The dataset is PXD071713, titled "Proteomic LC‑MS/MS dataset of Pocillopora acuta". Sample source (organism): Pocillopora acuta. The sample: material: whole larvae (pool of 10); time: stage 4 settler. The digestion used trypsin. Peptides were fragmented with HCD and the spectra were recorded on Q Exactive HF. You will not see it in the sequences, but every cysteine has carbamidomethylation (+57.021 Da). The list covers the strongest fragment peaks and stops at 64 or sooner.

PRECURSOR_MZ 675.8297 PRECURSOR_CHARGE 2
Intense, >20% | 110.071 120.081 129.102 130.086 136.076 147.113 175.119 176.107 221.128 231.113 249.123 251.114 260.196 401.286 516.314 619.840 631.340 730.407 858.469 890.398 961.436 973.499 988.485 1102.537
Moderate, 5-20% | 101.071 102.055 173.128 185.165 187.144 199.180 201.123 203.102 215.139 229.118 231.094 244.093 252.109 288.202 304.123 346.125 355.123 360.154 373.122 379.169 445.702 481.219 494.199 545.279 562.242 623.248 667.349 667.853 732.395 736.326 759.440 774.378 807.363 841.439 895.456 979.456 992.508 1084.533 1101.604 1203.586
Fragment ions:
| m/z | ion |
|---|---|
| 175.119 | y1 |
| 288.202 | y2 |
| 401.286 | y3 |
| 516.314 | y4 |
| 631.340 | y5 |
| 730.407 | y6 |
| 858.469 | y7 |
| 973.499 | y8 |
| 1102.537 | y9 |
| 1203.586 | y10 |
| 249.123 | b2 |
| 841.439 | y7-17 |
| 1084.533 | y9-18 |
| 231.113 | b2-18 |
| 360.154 | b3-18 |
| 221.128 | a2 |
| 201.123 | int DI-28 |
| 229.118 | int DI |
| 244.093 | int DQ |
| 346.125 | int TED |
| 101.071 | imm. Q |
| 102.055 | imm. E |
| 120.081 | imm. F |
Proposed peptides:
  FTEDQVDDILR [firm]
PTMs: none; Theoretical neutral mass: 1349.6463 Da; Bond coverage: 10 of 10; Measured neutral mass: 1349.645 Da; Order not fixed by the main ion series: none